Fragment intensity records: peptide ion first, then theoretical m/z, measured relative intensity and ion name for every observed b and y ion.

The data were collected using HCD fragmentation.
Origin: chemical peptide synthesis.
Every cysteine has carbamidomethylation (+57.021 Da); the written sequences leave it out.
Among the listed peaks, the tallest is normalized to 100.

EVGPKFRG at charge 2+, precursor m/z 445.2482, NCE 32
(229.118,5) <b2>,
(232.140,4) <y2>,
(254.156,1) <y4²⁺>,
(302.682,38) <y5²⁺>,
(331.193,100) <y6²⁺>,
(379.209,29) <y3>,
(380.727,25) <y7²⁺>,
(407.732,7) <b7²⁺>,
(507.304,27) <y4>,
(604.357,28) <y5>,
(661.378,94) <y6>,
(760.446,3) <y7>

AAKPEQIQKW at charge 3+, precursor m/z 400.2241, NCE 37
(143.081,35) <b2>,
(205.097,35) <y1>,
(249.140,4) <b5²⁺>,
(271.176,9) <b3>,
(313.169,4) <b6²⁺>,
(333.192,100) <y2>,
(368.229,7) <b4>,
(461.251,23) <y3>,
(464.748,7) <y7²⁺>,
(497.272,25) <b5>,
(574.335,10) <y4>,
(625.330,26) <b6>,
(702.393,7) <y5>,
(738.414,3) <b7>,
(831.436,7) <y6>,
(928.489,23) <y7>

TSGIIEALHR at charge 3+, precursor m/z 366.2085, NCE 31
(156.593,4) <y2²⁺>,
(175.119,39) <y1>,
(189.087,13) <b2>,
(213.135,2) <y3²⁺>,
(246.108,2) <b3>,
(248.653,4) <y4²⁺>,
(312.178,30) <y2>,
(313.174,5) <y5²⁺>,
(359.193,4) <b4>,
(369.716,9) <y6²⁺>,
(425.262,24) <y3>,
(426.259,5) <y7²⁺>,
(454.769,2) <y8²⁺>,
(496.299,74) <y4>,
(498.285,2) <y9²⁺>,
(601.319,2) <b6>,
(625.342,100) <y5>,
(738.426,73) <y6>,
(851.510,2) <y7>

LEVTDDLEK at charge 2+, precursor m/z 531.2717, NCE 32
(147.113,13) <y1>,
(243.134,74) <b2>,
(276.155,7) <y2>,
(342.202,5) <b3>,
(360.674,2) <y6²⁺>,
(389.239,7) <y3>,
(410.208,2) <y7²⁺>,
(504.266,9) <y4>,
(619.293,11) <y5>,
(673.304,4) <b6>,
(720.341,50) <y6>,
(819.409,100) <y7>,
(948.452,27) <y8>

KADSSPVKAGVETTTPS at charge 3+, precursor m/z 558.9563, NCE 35
(106.050,1) <y1>,
(200.139,2) <b2>,
(203.103,100) <y2>,
(304.150,3) <y3>,
(315.166,3) <b3>,
(402.198,1) <b4>,
(489.230,7) <b5>,
(520.790,2) <b11²⁺>,
(585.312,3) <b12²⁺>,
(635.836,2) <b13²⁺>,
(685.352,9) <b7>,
(686.359,4) <b14²⁺>,
(813.446,2) <b8>

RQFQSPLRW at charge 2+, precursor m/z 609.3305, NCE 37
(205.097,37) <y1>,
(280.651,9) <b4²⁺>,
(285.167,10) <b2>,
(324.167,13) <b5²⁺>,
(361.198,7) <y2>,
(372.693,2) <b6²⁺>,
(429.235,3) <b7²⁺>,
(432.235,13) <b3>,
(474.282,3) <y3>,
(507.286,43) <b8²⁺>,
(560.294,36) <b4>,
(571.335,20) <y4>,
(647.326,100) <b5>,
(658.367,19) <y5>,
(744.379,4) <b6>,
(786.426,14) <y6>,
(857.463,57) <b7>,
(933.494,42) <y7>,
(1061.553,35) <y8>

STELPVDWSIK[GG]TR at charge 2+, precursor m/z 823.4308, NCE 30
(175.119,2) <y1>,
(189.087,7) <b2>,
(276.167,3) <y2>,
(318.130,32) <b3>,
(431.214,6) <b4>,
(518.305,7) <y3>,
(608.328,34) <y9²⁺>,
(631.389,4) <y4>,
(664.870,9) <y10²⁺>,
(718.421,14) <y5>,
(742.362,1) <b7>,
(904.500,17) <y6>,
(1019.527,22) <y7>,
(1118.595,10) <y8>,
(1215.648,100) <y9>,
(1328.732,3) <y10>

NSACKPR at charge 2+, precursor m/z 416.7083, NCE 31
(175.119,17) <y1>,
(202.082,35) <b2>,
(272.172,67) <y2>,
(273.119,14) <b3>,
(280.652,25) <y4²⁺>,
(316.171,33) <y5²⁺>,
(359.687,81) <y6²⁺>,
(400.267,35) <y3>,
(433.150,2) <b4>,
(560.297,92) <y4>,
(631.334,100) <y5>,
(718.366,36) <y6>

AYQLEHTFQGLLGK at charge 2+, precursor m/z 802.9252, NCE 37
(147.113,30) <y1>,
(204.134,100) <y2>,
(235.108,33) <b2>,
(317.218,51) <y3>,
(363.166,55) <b3>,
(430.302,6) <y4>,
(476.250,11) <b4>,
(487.324,21) <y5>,
(500.782,8) <y9²⁺>,
(559.767,1) <b9²⁺>,
(565.304,2) <y10²⁺>,
(588.278,5) <b10²⁺>,
(605.293,8) <b5>,
(615.382,8) <y6>,
(621.846,3) <y11²⁺>,
(685.875,1) <y12²⁺>,
(742.352,17) <b6>,
(762.451,18) <y7>,
(843.400,21) <b7>,
(863.499,22) <y8>,
(990.468,10) <b8>,
(1000.557,24) <y9>,
(1118.526,11) <b9>,
(1129.600,15) <y10>,
(1175.548,34) <b10>,
(1242.684,12) <y11>,
(1288.632,15) <b11>,
(1370.743,2) <y12>,
(1401.716,2) <b12>

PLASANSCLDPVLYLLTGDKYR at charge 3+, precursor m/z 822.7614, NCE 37
(175.119,29) <y1>,
(211.144,53) <b2>,
(282.181,33) <b3>,
(319.666,2) <y5²⁺>,
(338.182,9) <y2>,
(369.213,13) <b4>,
(370.190,8) <y6²⁺>,
(426.732,6) <y7²⁺>,
(440.250,11) <b5>,
(466.277,89) <y3>,
(483.274,4) <y8²⁺>,
(554.293,17) <b6>,
(564.806,3) <y9²⁺>,
(581.304,8) <y4>,
(638.326,47) <y5>,
(641.325,10) <b7>,
(719.409,8) <y12²⁺>,
(739.373,90) <y6>,
(776.922,2) <y13²⁺>,
(801.356,12) <b8>,
(852.457,100) <y7>,
(914.440,12) <b9>,
(965.541,74) <y8>,
(1029.467,92) <b10>,
(1126.520,2) <b11>,
(1128.605,90) <y9>,
(1225.588,21) <b12>,
(1241.689,56) <y10>,
(1338.672,5) <b13>,
(1340.757,8) <y11>,
(1437.810,58) <y12>,
(1552.837,11) <y13>,
(1665.921,5) <y14>

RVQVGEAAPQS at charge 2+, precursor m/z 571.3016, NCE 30
(234.108,3) <y2>,
(331.161,57) <y3>,
(370.706,4) <b7²⁺>,
(384.235,2) <b3>,
(402.198,3) <y4>,
(406.225,3) <b8²⁺>,
(483.304,2) <b4>,
(669.368,7) <b6>,
(740.405,13) <b7>,
(811.442,100) <b8>